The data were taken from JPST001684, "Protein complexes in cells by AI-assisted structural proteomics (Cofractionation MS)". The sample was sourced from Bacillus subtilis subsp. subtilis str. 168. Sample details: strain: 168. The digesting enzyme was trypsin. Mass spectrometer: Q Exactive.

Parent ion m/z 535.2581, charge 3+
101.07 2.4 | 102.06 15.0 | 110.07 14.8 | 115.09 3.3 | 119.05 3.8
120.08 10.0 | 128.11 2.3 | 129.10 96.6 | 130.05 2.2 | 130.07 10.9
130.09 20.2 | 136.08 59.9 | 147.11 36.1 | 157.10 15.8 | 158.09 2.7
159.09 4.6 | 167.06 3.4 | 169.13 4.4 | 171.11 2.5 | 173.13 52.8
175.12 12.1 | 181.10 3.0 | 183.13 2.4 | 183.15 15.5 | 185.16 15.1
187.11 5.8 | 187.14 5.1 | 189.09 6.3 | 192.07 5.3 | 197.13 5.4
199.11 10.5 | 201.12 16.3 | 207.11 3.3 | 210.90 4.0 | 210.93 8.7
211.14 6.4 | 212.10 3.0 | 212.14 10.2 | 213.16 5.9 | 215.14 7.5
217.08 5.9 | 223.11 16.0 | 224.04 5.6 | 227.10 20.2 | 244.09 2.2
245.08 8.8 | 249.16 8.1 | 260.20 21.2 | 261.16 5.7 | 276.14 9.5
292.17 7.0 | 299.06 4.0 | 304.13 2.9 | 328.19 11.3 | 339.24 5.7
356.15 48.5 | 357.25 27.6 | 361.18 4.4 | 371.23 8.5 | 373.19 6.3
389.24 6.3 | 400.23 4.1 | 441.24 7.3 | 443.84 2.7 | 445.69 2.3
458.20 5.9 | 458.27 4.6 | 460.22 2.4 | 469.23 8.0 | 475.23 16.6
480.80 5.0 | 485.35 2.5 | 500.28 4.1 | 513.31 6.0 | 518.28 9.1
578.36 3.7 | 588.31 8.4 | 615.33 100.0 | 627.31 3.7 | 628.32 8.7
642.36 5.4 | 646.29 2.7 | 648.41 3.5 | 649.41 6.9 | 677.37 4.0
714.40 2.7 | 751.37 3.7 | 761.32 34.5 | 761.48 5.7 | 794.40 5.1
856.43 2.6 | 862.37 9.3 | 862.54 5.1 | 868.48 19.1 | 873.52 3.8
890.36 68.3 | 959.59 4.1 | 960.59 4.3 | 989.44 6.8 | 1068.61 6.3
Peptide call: SERSWDEVPEEIK
Match confidence: 99%
Could also be: none
Monoisotopic mass: 1602.7526 Da
Precursor error: -0.1 ppm
Share of listed intensity explained: 45%
Protein's organism: Bacillus subtilis
Neutral mass: 1602.752 Da
Fragment ions: 615.33 y5, 129.10 y1-H2O, 890.36 b7, 356.15 int PEE, 147.11 y1, 761.32 b6, 260.20 y2, 130.09 y1-NH3, 102.06 E immonium, 862.37 a7, 518.28 y4, 371.23 y3-H2O, 469.23 int PEEI, 989.44 b8, 373.19 b3, 389.24 y3, 189.09 a2, 217.08 b2, 159.09 W immonium, 646.29 b5, 714.40 y6, 460.22 b4, 445.69 b7²⁺